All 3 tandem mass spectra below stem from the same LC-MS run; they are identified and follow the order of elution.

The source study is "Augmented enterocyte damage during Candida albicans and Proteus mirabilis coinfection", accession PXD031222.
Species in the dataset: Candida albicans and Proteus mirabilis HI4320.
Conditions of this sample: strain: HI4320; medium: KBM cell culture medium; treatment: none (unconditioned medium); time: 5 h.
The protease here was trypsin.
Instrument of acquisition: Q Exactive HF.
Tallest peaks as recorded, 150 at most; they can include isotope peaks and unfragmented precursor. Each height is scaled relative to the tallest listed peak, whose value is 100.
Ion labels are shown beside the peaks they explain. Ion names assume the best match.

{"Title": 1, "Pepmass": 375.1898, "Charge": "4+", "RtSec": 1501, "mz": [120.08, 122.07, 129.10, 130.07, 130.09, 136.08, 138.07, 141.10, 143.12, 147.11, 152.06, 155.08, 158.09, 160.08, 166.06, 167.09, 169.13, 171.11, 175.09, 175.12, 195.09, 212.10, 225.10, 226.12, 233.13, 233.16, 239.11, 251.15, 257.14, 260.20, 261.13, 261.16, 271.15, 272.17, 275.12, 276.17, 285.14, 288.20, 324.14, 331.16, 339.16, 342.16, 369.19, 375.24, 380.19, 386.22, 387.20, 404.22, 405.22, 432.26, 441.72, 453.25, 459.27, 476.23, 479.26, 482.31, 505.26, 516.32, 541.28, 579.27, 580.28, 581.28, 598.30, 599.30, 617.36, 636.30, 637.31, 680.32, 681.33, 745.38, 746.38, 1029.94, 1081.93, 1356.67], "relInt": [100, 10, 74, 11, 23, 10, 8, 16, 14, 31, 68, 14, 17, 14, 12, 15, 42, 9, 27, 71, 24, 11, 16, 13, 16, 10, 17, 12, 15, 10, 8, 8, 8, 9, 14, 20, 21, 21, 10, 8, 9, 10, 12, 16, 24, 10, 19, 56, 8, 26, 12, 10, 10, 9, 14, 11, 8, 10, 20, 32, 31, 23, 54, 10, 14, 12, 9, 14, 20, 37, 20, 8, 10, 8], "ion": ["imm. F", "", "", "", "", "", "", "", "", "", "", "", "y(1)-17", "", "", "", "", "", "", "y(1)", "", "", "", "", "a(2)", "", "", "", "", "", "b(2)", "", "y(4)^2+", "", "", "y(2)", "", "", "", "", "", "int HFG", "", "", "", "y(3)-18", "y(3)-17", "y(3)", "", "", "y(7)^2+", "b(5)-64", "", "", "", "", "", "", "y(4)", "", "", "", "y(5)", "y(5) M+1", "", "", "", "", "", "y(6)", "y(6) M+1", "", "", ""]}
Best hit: M(ox)LQAGVHFGHQTR, very strong, 99%
Formula: C64H100N22O18S | Intensity explained: 34% | Backbone bonds with an ion: 8 of 12 | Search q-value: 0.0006 | From protein: Small ribosomal subunit protein uS2 (rpsB, B4F2D3) | Location: 9-21 | Neutral mass: 1496.730 Da | Specificity: one end was not made by the enzyme

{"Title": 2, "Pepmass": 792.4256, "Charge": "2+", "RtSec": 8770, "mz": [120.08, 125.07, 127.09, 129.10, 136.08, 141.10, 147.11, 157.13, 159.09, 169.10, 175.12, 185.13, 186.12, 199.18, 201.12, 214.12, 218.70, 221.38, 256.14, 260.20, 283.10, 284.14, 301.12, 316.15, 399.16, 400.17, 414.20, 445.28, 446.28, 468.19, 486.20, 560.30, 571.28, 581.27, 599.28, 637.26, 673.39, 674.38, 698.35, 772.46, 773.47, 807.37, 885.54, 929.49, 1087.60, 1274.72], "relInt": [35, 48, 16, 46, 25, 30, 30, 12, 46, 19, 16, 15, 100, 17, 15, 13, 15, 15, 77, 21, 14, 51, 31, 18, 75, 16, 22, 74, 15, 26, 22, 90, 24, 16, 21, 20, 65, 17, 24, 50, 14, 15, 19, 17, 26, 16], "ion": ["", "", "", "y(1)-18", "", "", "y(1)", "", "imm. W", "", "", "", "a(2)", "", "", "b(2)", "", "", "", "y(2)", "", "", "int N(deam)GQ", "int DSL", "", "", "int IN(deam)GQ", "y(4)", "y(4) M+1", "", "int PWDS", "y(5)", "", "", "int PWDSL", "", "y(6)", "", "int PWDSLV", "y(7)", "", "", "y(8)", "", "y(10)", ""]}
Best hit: NVPWDSLVIN(deam)GQLK, very strong, 99%
Formula: C72H114N18O22 | Intensity explained: 52% | Backbone bonds with an ion: 9 of 13 | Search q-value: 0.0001 | From protein: 3-mercaptopyruvate sulfurtransferase (sseA, B4ESW3) | Location: 202-215 | Neutral mass: 1582.837 Da

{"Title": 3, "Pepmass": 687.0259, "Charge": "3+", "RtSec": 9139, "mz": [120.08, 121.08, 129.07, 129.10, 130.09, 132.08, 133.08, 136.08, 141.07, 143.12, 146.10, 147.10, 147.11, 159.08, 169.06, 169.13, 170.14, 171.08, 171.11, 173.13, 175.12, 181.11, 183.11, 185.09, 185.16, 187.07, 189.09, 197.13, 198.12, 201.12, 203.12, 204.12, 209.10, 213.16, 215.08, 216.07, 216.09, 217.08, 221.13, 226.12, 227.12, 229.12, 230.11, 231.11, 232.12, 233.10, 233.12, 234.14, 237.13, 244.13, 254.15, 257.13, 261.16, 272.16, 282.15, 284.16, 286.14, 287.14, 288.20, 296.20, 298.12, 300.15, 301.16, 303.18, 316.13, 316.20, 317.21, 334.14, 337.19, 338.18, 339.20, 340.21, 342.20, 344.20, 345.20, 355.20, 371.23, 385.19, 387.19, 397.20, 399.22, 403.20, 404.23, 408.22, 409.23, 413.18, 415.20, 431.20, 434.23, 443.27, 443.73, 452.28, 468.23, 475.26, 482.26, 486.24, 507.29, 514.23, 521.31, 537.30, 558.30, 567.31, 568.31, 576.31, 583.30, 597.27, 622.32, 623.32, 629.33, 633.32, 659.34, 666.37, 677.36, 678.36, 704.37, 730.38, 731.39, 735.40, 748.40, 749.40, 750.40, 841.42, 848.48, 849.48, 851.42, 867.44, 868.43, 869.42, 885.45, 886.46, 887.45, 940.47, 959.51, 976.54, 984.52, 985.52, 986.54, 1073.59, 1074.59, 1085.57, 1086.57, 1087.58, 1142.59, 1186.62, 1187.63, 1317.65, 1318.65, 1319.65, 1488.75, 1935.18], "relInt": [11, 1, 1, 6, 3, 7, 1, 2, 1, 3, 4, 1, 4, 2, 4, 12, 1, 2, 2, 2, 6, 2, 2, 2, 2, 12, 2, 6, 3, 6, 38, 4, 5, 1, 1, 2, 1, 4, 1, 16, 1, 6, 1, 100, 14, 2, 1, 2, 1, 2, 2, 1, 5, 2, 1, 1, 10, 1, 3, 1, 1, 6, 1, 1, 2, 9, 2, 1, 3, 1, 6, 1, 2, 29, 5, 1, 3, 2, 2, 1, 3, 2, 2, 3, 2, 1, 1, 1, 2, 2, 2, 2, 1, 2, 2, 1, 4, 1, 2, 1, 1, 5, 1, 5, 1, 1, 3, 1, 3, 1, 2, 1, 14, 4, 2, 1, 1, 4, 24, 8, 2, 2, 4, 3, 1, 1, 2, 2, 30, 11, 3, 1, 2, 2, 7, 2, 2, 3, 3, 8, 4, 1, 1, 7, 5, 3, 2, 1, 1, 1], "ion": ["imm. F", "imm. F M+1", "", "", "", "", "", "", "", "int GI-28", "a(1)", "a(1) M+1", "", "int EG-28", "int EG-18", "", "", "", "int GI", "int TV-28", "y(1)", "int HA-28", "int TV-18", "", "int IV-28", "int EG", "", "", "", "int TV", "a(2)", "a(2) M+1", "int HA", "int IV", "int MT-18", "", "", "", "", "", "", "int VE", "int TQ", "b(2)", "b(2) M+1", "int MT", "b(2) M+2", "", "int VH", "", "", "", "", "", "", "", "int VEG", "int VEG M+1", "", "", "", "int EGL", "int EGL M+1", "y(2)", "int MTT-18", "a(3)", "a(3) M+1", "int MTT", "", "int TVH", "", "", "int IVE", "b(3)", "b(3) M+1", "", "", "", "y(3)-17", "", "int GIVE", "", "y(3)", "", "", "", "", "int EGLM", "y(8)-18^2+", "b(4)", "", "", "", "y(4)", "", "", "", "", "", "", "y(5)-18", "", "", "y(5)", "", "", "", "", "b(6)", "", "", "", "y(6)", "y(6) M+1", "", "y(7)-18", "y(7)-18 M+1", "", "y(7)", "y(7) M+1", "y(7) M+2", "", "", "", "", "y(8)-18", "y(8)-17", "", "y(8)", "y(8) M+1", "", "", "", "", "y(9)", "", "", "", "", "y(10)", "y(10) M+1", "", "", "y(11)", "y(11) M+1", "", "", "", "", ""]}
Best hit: (+26)-FGIVEGLMTTVHATTATQR, strong, 90%
Intensity explained: 69% | Backbone bonds with an ion: 15 of 18 | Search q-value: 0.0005 | From protein: Glyceraldehyde-3-phosphate dehydrogenase (gapA, B4EXT7) | Location: 166-184 | Neutral mass: 2058.056 Da